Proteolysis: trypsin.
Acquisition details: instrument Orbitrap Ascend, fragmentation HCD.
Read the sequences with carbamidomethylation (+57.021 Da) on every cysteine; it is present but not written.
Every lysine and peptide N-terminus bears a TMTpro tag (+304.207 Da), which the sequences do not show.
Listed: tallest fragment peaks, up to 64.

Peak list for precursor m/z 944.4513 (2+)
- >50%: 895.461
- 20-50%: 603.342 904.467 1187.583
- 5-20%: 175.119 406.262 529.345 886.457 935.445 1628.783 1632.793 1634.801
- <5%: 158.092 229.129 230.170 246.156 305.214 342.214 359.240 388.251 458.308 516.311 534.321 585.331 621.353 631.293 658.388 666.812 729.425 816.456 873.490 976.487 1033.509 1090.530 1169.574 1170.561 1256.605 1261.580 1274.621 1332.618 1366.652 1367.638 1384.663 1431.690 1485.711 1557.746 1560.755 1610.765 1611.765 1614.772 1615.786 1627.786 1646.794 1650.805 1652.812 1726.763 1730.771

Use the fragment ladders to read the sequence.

The precursor's neutral mass is 1886.888 Da, given m/z 944.4513 and charge 2+.

In the y series, reading runs from the C-terminus and begins at water plus a proton (19.018):
y1 175.119: +156.101 = R
y2 246.156: +71.037 = A
y3 359.240: +113.084 = L/I
y4 458.308: +99.068 = V
y5 529.345: +71.037 = A
y6 658.388: +129.043 = E
y7 729.425: +71.037 = A
y8 816.456: +87.031 = S
y9 976.487: +160.031 = C(+57.02)
y10 1033.509: +57.022 = G
y11 1090.530: +57.021 = G
y12 1187.583: +97.053 = P
Spacing between the final y ion and MH+: 700.31 = a gap, not read here

b series | from N-terminus | start H+ (1.007):
b1 406.262: +405.255 = T with the terminal +304.21
b2 534.321: +128.059 = Q

b 534.321 plus y 1187.583 differs from the neutral mass plus two protons by 167.00 = S(+79.97)

Peptide matched to the spectrum: TQS[Phospho]PGGCSAEAVLAR, computed mass 1886.888 Da. Telling L from I takes more than these masses.

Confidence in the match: confident, 99%
Peak annotations:
158.09 → y1-NH3
175.12 → y1
229.13 → y2-NH3
246.16 → y2
305.21 → intact tag
342.21 → y3-NH3
359.24 → y3
406.26 → b1
458.31 → y4
516.31 → b2-H2O
529.35 → y5
534.32 → b2
603.34 → b3-H3PO4
658.39 → y6
729.43 → y7
816.46 → y8
895.46 → parent-H3PO4^2
935.45 → parent-H2O^2
976.49 → y9
1033.51 → y10
1090.53 → y11
1169.57 → y12-H2O
1170.56 → y12-NH3
1187.58 → y12
1256.61 → y13-H3PO4
1261.58 → b10-H3PO4
1332.62 → b11-H3PO4
1384.66 → y14-H3PO4
1431.69 → b12-H3PO4